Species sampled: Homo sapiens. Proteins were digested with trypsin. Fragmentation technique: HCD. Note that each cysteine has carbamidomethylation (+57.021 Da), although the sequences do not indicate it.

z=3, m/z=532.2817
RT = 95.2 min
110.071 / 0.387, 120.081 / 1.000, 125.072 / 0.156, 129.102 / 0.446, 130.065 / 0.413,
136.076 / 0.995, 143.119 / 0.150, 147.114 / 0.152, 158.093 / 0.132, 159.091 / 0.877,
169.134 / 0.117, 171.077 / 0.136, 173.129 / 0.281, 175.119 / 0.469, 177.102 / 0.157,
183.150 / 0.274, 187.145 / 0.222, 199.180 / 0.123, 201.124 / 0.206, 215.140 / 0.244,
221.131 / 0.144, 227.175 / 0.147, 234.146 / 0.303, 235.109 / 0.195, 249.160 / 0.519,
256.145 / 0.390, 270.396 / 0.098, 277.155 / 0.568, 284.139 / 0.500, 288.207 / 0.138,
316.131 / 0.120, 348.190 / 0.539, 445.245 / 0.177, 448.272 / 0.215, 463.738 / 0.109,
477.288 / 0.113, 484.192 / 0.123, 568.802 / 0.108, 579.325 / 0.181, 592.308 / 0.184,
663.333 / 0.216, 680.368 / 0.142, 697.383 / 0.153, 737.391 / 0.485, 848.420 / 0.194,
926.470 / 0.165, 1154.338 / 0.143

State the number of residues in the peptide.
Peptide length = 14 residues.

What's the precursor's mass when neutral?
The value is 1593.823 Da, the product of (m/z − 1.00728) and 3.

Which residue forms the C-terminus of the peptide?
Lysine [K].

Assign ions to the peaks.
y1-18 at 129.102, imm Y at 136.076, y1 at 147.114, imm W at 159.091, int LS-28 at 173.129, int TL-28 at 187.145, int LS at 201.124, int TL at 215.140, y2 at 234.146, int YA at 235.109, a2 at 249.160, int PW-28 at 256.145, b2 at 277.155, int PW at 284.139, b3 at 348.190, y4 at 448.272, y5 at 579.325, y6-17 at 663.333, y6 at 680.368, y7 at 737.391, y8-17 at 848.420

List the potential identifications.
  IYAVPWQGTMTLSK [0.99]

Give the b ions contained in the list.
b2 and b3.

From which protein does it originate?
Cystatin-C (CST3, P01034), residues 127 to 140.